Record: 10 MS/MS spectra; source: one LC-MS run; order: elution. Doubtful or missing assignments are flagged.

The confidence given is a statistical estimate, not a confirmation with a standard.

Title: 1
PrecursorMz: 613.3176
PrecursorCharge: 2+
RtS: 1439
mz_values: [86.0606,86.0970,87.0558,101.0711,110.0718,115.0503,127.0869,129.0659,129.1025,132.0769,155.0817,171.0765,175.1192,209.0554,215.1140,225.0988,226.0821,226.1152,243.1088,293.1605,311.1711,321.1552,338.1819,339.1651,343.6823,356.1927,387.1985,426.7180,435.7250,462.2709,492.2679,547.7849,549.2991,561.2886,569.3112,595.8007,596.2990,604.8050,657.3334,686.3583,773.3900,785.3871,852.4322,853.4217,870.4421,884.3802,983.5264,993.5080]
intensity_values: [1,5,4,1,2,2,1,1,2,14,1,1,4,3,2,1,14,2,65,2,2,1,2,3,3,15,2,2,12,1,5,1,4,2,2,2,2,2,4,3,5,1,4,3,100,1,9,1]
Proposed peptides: {"NQIPSHSSSIR": 0.99}
Peak identities:
imm(L/I) 86.10
a1 87.06
imm(Q) 101.07
imm(H) 110.07
y1 175.12
a2 215.11
b2-H2O 225.10
b2-NH3 226.08
b2 243.11
b3-H2O 338.18
y6++ 343.68
b3 356.19
y7++ 387.20
y8-H2O++ 426.72
y8++ 435.73
y4 462.27
y9++ 492.27
y10-NH3++ 547.78
y5 549.30
p-NH3++ 604.81
y6 686.36
y7 773.39
y8-H2O 852.43
y8-NH3 853.42
y8 870.44
y9 983.53

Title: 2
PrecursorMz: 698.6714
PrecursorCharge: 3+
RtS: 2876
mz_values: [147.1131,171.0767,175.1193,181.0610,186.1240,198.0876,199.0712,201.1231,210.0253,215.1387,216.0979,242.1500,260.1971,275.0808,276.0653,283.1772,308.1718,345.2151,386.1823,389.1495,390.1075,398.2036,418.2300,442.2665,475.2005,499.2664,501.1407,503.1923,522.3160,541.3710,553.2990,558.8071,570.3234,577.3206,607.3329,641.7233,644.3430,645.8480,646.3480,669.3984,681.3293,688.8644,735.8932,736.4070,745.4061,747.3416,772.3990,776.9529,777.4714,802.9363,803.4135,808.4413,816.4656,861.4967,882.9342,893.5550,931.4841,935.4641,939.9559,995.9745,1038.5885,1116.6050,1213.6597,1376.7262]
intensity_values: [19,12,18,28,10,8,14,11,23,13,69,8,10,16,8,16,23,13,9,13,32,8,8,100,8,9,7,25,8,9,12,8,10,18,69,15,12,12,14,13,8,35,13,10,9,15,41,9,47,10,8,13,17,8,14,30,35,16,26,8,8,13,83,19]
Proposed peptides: {"SQNC[Carbamidomethyl]DIYPGKDFVQPPTK": 0.99}
Peak identities:
y1 147.11
int GK 186.12
b2-H2O 198.09
b2-NH3 199.07
b2 216.10
int NC[Carbamidomethyl] 275.08
int C[Carbamidomethyl]D 276.07
int PGK 283.18
y3 345.22
int C[Carbamidomethyl]DI 389.15
int NC[Carbamidomethyl]D 390.11
int PGKD 398.20
y4 442.27
int NC[Carbamidomethyl]DI 503.19
y5-NH3 553.30
y10++ 558.81
y5 570.32
y11++ 607.33
int PGKDFV 644.34
y6 669.40
y12++ 688.86
y13-H2O++ 736.41
y13++ 745.41
y7 816.47
y15++ 882.93
y8 931.48
y16++ 939.96
y10 1116.61
y11 1213.66
y12 1376.73

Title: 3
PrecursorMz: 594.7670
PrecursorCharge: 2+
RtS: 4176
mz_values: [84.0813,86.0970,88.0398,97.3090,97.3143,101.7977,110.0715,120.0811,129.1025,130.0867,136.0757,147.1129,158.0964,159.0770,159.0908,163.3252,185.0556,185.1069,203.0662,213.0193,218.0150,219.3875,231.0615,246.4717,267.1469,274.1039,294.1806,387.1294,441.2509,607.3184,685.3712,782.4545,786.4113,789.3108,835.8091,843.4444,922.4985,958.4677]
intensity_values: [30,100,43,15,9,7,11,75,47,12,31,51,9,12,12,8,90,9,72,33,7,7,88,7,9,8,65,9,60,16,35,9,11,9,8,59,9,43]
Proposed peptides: {"DDN[Deamidated]GTMLFFK": 0.99}
Peak identities:
imm(K-NH3) 84.08
imm(L/I) 86.10
a1 88.04
imm(F) 120.08
y1-H2O 129.10
y1-NH3 130.09
y1 147.11
int GT 159.08
a2 203.07
b2 231.06
int N[Deamidated]GT 274.10
y2 294.18
y3 441.25
y5 685.37
y6 786.41
y7 843.44
y8 958.47

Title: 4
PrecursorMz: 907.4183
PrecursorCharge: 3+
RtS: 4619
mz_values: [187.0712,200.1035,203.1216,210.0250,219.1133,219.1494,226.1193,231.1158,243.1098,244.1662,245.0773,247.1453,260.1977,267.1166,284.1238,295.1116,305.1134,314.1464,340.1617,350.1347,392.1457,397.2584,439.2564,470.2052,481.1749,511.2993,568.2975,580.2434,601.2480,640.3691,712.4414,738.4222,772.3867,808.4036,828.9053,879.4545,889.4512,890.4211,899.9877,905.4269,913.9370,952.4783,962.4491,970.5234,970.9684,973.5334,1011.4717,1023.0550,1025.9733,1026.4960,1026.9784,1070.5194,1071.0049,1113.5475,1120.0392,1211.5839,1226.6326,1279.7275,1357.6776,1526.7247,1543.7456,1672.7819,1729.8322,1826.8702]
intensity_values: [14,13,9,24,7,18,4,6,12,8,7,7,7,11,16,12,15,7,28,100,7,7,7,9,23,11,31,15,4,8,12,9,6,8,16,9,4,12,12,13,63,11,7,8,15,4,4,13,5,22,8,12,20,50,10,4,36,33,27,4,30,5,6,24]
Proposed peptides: {"DAYMVAQNPGEWMLSC[Carbamidomethyl]QNLNHLK isolated at M+1": 0.90}
Peak identities:
b2 187.07
int AQ 200.10
int MV-CO 203.12
int MV 231.12
int QN 243.11
y2 260.20
int YM-CO 267.12
int PGE 284.12
int YM 295.11
int AQN 314.15
int QNP 340.16
b3 350.13
y3 397.26
int PGEW 470.21
b4 481.17
y4 511.30
b5 580.24
int PGEWM 601.25
y6 738.42
y12++ 772.39
y15-NH3++ 905.43
y15++ 913.94
y16-NH3++ 962.45
y16++ 970.97
y17-H2O++ 1025.97
y18++ 1070.52
y9 1113.55
y19++ 1120.04
y10 1226.63
y11 1357.68
y12-NH3 1526.72
y12 1543.75
y13 1672.78
y14 1729.83
y15 1826.87

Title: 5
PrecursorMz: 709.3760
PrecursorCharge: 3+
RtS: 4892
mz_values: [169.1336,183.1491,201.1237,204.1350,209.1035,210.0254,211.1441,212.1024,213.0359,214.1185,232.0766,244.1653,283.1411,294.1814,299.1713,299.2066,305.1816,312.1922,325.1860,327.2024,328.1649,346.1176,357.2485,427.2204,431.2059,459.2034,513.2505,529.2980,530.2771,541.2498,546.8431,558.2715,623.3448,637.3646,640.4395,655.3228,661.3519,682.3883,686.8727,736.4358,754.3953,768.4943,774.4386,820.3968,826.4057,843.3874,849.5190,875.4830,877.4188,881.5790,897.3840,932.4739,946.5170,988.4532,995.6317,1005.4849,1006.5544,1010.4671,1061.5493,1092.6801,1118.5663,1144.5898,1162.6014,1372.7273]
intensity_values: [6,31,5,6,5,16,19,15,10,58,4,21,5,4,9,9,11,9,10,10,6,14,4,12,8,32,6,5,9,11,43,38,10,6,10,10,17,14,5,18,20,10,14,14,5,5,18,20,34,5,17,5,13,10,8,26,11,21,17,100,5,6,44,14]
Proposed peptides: {"C[Carbamidomethyl]ANLVPVPITN[Deamidated]ATLDQITGK": 0.99}
Peak identities:
y4-NH3++ 201.12
y2 204.14
b2 232.08
int PVP 294.18
int ANL 299.17
y3 305.18
int PIT 312.19
int NLV 327.20
b3 346.12
int PITN[Deamidated] 427.22
a4 431.21
b4 459.20
y5-NH3 529.30
a5 530.28
b5-NH3 541.25
b5 558.27
int PVPITN[Deamidated] 623.34
b6 655.32
y6 661.35
y13++ 686.87
b7 754.40
y7 774.44
y8 875.48
y9 946.52
y10 1061.55
y11-H2O 1144.59
y11 1162.60
y13 1372.73

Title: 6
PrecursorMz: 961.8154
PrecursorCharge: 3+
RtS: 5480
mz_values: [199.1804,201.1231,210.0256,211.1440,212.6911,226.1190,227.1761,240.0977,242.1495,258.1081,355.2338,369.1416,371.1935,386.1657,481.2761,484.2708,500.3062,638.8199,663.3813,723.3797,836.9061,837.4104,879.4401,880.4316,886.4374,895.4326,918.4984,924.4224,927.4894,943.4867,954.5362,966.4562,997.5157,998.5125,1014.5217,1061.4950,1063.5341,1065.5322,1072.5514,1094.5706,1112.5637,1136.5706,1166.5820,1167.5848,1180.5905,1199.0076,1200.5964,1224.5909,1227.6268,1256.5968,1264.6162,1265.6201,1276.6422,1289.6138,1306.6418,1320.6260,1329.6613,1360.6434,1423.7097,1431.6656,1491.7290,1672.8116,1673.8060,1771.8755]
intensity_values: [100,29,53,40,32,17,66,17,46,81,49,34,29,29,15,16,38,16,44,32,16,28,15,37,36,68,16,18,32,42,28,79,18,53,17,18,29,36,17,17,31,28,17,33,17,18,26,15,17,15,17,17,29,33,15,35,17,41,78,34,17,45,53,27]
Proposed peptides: {"LIQEQEQELVGALAADLHKNEWNAY isolated at M+1": 0.90}
Peak identities:
a2 199.18
b2 227.18
int GAL 242.15
int AAD 258.11
b3 355.23
int IQE 371.19
int QEQ 386.17
b4 484.27
b6-H2O 723.38
y15++ 836.91
y15++ 13C 837.41
y16++ 886.44
y7 924.42
y18-H2O++ 998.51
y8 1061.50
y22++ 1264.62
y10 1289.61
b23-H2O++ 1306.64
y11 1360.64
y12 1431.67
y15 1672.81
y15 13C 1673.81
y16 1771.88

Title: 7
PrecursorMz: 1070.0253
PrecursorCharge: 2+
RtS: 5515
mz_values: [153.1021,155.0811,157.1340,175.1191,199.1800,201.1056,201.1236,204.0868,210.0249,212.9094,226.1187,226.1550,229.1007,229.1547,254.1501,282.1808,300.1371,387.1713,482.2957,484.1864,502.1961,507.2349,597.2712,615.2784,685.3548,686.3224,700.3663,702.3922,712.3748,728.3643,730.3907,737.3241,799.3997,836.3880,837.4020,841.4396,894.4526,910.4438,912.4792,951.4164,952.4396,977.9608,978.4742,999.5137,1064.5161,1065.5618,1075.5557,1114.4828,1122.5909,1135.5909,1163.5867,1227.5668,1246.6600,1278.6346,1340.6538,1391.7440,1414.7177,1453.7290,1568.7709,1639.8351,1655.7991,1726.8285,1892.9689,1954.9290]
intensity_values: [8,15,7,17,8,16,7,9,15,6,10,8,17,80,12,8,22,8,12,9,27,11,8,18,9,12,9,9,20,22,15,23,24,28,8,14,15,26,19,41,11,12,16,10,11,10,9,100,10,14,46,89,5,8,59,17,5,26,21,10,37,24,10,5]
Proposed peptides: {"ALPMASDLLLYDVTENSMR": 0.99}
Peak identities:
a2 157.13
y1 175.12
int PM-CO 201.11
int VT 201.12
int PM 229.10
b3 282.18
int PMA 300.14
int PMAS 387.17
int PMASD 502.20
y4 507.23
int PMASDL 615.28
b7 686.32
y6 737.32
b8 799.40
y7 836.39
b9 912.48
y8 951.42
y17++ 977.96
y9 1114.48
y10 1227.57
y11 1340.65
y12 1453.73
y13 1568.77
y14 1655.80
y15 1726.83
y17 1954.93

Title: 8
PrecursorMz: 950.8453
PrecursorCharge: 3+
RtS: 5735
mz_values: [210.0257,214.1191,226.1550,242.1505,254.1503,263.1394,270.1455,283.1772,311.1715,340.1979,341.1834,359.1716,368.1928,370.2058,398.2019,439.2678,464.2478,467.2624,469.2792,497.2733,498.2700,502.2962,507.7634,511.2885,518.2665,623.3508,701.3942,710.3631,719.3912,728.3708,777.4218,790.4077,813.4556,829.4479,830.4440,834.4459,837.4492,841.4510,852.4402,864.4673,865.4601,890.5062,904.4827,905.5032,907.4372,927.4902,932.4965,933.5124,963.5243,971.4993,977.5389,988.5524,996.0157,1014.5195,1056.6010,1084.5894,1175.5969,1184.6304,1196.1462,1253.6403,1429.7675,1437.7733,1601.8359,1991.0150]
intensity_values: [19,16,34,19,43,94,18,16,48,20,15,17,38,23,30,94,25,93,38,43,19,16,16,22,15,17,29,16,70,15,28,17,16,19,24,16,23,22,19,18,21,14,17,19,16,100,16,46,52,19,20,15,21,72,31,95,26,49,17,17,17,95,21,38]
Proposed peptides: {"PGVAGVPGVGGVPGVGGVPGVGISPEAQAAAAAK": 0.60}
Peak identities:
int GVG 214.12
a3 226.16
b3 254.15
int GVPG 311.17
int PGVGG 368.19
y10++ 464.25
int PGVGGV 467.26
y6 502.30
y11++ 507.76
int PGVGIS 511.29
y8 701.39
y16++ 719.39
y9 830.44
y10 927.49
y11 1014.52
y13 1184.63
y16 1437.77

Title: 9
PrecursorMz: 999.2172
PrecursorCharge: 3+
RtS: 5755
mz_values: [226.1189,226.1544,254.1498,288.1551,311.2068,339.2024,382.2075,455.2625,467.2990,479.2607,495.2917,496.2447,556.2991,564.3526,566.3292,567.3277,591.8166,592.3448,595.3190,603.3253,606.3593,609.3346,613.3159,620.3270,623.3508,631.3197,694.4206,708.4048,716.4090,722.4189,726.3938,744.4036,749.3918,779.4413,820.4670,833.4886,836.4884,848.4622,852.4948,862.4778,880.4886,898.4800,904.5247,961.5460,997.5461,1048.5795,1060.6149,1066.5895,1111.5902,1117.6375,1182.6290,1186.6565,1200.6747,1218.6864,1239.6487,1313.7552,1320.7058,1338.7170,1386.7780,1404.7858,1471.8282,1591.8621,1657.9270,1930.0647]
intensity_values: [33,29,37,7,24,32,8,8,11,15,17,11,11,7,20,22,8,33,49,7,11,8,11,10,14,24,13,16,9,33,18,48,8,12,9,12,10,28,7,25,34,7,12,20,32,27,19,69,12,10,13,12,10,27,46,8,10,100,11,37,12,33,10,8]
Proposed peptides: {"FGAGAAGVLPGVGGAGVPGVPGAIPGIGGIAGVGTPA": 0.90}
Peak identities:
int PGA 226.12
int PGV 254.15
y3 288.16
int PGAI 339.20
int PGIGG 382.21
int PGVPGA 479.26
int PGIGGI 495.29
a8 603.33
b8-H2O 613.32
b8 631.32
a9 716.41
b9-H2O 726.39
b9 744.40
b11 898.48
b12 997.55
y13-H2O 1048.58
y13 1066.59
b14 1111.59
b15 1182.63
b16 1239.65
b17-H2O 1320.71
b17 1338.72
y17-H2O 1386.78
y17 1404.79
b20 1591.86
y20 1657.93
b24 1930.06

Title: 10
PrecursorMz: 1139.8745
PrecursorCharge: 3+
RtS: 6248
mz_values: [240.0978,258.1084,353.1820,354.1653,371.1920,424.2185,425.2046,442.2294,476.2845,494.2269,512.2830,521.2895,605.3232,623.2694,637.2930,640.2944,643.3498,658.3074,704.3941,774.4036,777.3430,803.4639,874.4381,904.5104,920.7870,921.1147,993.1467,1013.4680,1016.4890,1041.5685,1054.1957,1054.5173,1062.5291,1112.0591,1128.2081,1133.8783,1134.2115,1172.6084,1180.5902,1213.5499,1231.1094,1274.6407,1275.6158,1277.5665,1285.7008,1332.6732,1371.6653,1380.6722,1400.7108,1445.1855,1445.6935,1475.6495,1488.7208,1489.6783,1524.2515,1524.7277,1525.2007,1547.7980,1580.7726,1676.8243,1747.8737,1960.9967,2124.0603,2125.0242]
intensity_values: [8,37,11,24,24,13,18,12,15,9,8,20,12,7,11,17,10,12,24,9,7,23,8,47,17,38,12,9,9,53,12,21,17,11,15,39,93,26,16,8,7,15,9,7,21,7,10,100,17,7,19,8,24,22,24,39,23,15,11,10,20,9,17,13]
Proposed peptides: {"QEIASEPDSTHVYNVAEFDLMHTVVESLTR": 0.99}
Peak identities:
b2-H2O 240.10
b2 258.11
b3-H2O 353.18
b3-NH3 354.17
b3 371.19
b4-H2O 424.22
b4-NH3 425.20
b4 442.23
y4 476.28
y9-H2O++ 512.28
y9++ 521.29
y5 605.32
int PDSTHV 637.29
b6-H2O 640.29
y11++ 643.35
b6 658.31
y6 704.39
y13++ 774.40
b14-H2O++ 777.34
y7 803.46
y15++ 874.44
y8 904.51
y27+++ 1016.49
y9 1041.57
y18++ 1062.53
y19++ 1112.06
p-H2O+++ 1133.88
p-NH3+++ 1134.21
y10 1172.61
y20++ 1180.59
y21++ 1231.11
y22++ 1274.64
b12-NH3 1277.57
y11 1285.70
y24-H2O++ 1371.67
y24++ 1380.67
y12 1400.71
y25++ 1445.19
y25++ 13C 1445.69
y26++ 1488.72
y13 1547.80
y28++ 1580.77
y14 1676.82
y15 1747.87
y17 1961.00
y18 2124.06

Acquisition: organism=Homo sapiens. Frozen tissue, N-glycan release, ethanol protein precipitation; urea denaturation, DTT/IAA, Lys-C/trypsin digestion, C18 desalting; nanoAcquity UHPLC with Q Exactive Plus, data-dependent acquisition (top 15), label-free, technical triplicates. Experimental condition: material: lung tissue; clinical group: lung adenocarcinoma tumor; method: nanoLC-MS/MS, Q Exactive Plus, data-dependent, label-free. Which fragmentation method? HCD.